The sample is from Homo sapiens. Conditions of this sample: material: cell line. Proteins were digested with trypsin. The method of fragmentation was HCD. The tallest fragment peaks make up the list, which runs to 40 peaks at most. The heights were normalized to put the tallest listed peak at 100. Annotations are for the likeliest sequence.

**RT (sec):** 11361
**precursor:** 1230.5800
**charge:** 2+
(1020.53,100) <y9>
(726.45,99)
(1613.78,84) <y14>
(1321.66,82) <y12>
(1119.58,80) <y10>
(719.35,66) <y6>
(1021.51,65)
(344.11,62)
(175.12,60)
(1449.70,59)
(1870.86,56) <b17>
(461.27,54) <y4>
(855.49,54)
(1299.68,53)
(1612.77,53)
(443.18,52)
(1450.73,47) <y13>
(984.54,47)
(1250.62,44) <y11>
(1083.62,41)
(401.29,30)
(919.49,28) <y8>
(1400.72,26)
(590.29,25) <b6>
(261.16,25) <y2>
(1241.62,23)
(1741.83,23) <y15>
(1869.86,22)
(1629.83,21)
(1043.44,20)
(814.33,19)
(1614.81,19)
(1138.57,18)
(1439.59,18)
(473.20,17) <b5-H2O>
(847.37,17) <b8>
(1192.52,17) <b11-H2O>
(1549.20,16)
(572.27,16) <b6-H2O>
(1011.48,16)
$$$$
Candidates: {"TSTSNVEQYQ[Deamidated]AMVTSLEESLNK": "99%"}
Elemental formula: C102H166N26O42S; Precursor error: +3.3 ppm; Source protein: Nucleoprotein TPR (TPR, P12270); Location: 957-978; Measured neutral mass: 2459.145 Da; Order not shown by the fragments: T1-V6, S15-L16, S19-L20, N21-K22